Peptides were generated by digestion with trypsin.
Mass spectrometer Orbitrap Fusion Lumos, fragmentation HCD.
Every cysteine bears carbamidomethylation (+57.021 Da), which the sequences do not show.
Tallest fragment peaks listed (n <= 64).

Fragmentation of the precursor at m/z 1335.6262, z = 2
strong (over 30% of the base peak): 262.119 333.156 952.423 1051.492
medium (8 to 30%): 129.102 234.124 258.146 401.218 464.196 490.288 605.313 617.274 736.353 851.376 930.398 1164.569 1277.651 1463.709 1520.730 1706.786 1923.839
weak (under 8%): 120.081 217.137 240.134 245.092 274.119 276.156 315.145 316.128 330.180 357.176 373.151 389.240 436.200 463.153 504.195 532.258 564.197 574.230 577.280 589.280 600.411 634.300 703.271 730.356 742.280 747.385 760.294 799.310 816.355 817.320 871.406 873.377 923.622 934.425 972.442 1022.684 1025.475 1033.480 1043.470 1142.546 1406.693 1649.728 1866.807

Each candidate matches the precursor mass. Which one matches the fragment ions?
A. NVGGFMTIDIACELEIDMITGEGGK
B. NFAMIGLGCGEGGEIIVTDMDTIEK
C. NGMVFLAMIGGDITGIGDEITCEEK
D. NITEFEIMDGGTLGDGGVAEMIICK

Pick B, NFAMIGLGCGEGGEIIVTDMDTIEK.

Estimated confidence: confident
Annotated peaks: 333.156 [b3] | 262.119 [b2] | 952.423 [y8] | 1051.492 [y9] | 1164.569 [y10] | 464.196 [b4] | 736.353 [y6] | 1520.730 [y14] | 1923.839 [y18] | 851.376 [y7] | 234.124 [a2] | 490.288 [y4] | 1706.786 [y16] | 1277.651 [y11] | 129.102 [y1-H2O] | 605.313 [y5] | 617.274 [b6-NH3] | 1463.709 [y13] | 258.146 [y2-H2O] | 276.156 [y2] | 634.300 [b6] | 120.081 [Imm-F] | 389.240 [y3] | 316.128 [b3-NH3] | 577.280 [b5] | 245.092 [b2-NH3] | 357.176 [int GGEI] | 730.356 [b7-NH3] | 934.425 [y8-H2O] | 747.385 [b7] | 1033.480 [y9-H2O] | 1406.693 [y12] | 436.200 [a4] | 315.145 [b3-H2O]